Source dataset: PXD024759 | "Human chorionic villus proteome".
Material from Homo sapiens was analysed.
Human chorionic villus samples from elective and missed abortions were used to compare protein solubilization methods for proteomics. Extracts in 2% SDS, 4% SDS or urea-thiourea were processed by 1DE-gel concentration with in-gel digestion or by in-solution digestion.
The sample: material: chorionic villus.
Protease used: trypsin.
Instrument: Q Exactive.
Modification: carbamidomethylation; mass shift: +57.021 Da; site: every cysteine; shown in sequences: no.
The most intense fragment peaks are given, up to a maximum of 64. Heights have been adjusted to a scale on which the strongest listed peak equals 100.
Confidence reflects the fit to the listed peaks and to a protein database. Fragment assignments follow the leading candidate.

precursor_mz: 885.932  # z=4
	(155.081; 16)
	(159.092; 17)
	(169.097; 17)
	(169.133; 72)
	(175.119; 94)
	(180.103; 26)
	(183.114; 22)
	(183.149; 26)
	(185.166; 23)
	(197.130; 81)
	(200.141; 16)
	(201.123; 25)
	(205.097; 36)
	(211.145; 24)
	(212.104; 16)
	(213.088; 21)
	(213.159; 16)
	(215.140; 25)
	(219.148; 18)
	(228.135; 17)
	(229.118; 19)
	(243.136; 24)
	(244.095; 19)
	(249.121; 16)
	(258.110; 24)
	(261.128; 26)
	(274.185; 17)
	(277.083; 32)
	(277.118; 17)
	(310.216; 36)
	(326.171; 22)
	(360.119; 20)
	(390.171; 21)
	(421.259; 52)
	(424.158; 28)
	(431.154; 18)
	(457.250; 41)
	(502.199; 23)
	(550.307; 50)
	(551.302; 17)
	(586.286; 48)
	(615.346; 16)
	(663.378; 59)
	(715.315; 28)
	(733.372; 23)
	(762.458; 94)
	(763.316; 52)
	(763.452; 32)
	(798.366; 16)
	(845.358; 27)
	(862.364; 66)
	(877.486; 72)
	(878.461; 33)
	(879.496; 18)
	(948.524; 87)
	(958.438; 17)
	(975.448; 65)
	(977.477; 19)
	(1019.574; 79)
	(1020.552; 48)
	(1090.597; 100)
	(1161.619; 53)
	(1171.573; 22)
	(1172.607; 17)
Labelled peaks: 175.119 (y1), 274.185 (y2), 421.259 (y3), 550.307 (y4), 663.378 (y5), 762.458 (y6), 877.486 (y7), 948.524 (y8), 1090.597 (y10), 1161.619 (y11), 763.316 (b7), 862.364 (b8), 975.448 (b9), 1171.573 (b11), 845.358 (b8-NH3), 958.438 (b9-NH3), 169.133 (internal-PV-CO), 183.114 (internal-LS-H2O), 183.149 (internal-IP-CO), 185.166 (internal-VI-CO), 197.130 (internal-PV), 201.123 (internal-LS), 211.145 (internal-IP), 213.088 (internal-PD), 213.159 (internal-VI), 215.140 (internal-LE-CO), 243.136 (internal-LE), 244.095 (internal-NE), 258.110 (internal-AAD), 261.128 (internal-LM[Oxidation]), 277.118 (internal-EF), 310.216 (internal-VIP), 390.171 (internal-LM[Oxidation]E), 424.158 (internal-M[Oxidation]EF), 431.154 (internal-SDNN), 457.250 (internal-PVLM[Oxidation]), 502.199 (internal-PDM[Oxidation]AA)
Proposed peptides:
1. FPDM[Oxidation]AANVIPVLM[Oxidation]EFLSDNNEAAAADVLEFVR (90%)
PTMs: oxidation on M4 and oxidation on M13; Calculated mass: 3539.6953 Da; Explained intensity: 69%; Organism: Homo sapiens; Neutral mass: 3539.699 Da; Residues the ladder does not order: F1-N7, P10-V11, L12-E21